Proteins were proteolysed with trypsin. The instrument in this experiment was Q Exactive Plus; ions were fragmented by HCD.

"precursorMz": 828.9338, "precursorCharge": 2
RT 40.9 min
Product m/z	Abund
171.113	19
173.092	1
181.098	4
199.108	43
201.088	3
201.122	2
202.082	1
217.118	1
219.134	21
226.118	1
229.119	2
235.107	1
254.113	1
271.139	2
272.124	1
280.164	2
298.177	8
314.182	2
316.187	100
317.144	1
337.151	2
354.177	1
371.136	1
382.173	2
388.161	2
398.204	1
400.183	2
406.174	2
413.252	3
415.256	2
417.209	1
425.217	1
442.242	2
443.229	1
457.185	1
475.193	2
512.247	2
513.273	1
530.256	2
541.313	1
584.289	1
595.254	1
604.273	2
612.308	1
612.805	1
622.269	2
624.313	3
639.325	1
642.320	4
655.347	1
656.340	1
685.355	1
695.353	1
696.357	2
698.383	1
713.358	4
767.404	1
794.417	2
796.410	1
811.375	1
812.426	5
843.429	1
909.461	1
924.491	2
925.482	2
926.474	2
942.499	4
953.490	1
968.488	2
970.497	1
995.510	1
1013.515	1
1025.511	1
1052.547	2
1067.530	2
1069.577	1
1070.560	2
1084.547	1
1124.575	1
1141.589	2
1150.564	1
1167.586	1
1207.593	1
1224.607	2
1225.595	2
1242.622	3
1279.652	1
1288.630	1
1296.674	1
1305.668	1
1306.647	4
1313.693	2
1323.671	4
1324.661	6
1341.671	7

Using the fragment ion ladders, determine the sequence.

Converting the precursor at m/z 828.9338 (2+) to neutral mass gives 1655.853 Da.

y-ion series, C-terminus onward, starting at 19.018 (water plus a proton):
y2 219.134: +200.116 = a gap (could be L/I + S, or T + V, in either order)
y3 316.187: +97.053 = P
y4 415.256: +99.069 = V
Subtract the last y ion from the whole peptide (MH+): 1241.60 = an open gap

b ladder from the N-terminus, baseline proton = 1.007:
b2 201.088: +200.081 = a gap (could be A + E, or C + P, in either order)
b3 272.124: +71.036 = A
b4 400.183: +128.059 = Q
b 642.320: +242.137 = a gap (could be E + L/I, or K + N, in either order)
b 713.358: +71.038 = A
b 812.426: +99.068 = V
b 926.474: +114.048 = N
b 1013.515: +87.041 = S
b 1084.547: +71.032 = A
b 1242.622: +158.075 = a gap (could be A + S, or G + T, in either order)
b 1341.671: +99.049 = V
Gap from the last b ion to MH+ - H2O: 297.18 = an open gap

Combined: [200.081]AQ[242.137]AVNSA[158.075]VP[200.116]. These steps give only the mass of each gap.

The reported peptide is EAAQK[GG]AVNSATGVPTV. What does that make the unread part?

200.081 = EA (calculated 200.080)
242.137 = K[GG] (calculated 242.138)
158.075 = TG (calculated 158.069)
200.116 = TV (calculated 200.116)
Calculated mass 1655.848 Da; observed 1655.853 Da.

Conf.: 99%
Labelled peaks: 316.187 -> y3 | 199.108 -> int. PT | 219.134 -> y2 | 171.113 -> int. AV | 298.177 -> y3-18 | 1341.671 -> b13 | 1324.661 -> b13-17 | 812.426 -> b7 | 1323.671 -> b13-18 | 713.358 -> b6 | 181.098 -> int. PT-18 | 642.320 -> b5 | 1242.622 -> b12 | 413.252 -> int. K[GG]AV | 201.088 -> b2 | 624.313 -> b5-18 | 926.474 -> b8 | 271.139 -> int. AAQ | 382.173 -> b4-18 | 794.417 -> b7-18 | 400.183 -> b4 | 1225.595 -> b12-17 | 442.242 -> int. AQK[GG] | 1224.607 -> b12-18 | 201.122 -> y2-18 | 314.182 -> int. K[GG]A | 1067.530 -> b10-17 | 415.256 -> y4 | 612.805 -> b12-18(2+) | 1084.547 -> b10 | 254.113 -> b3-18 | 173.092 -> a2 | 695.353 -> b6-18 | 1013.515 -> b9 | 272.124 -> b3 | 541.313 -> int. QK[GG]AV | 202.082 -> int. NS | 317.144 -> int. SATG | 584.289 -> b11-18(2+) | 1167.586 -> b11-18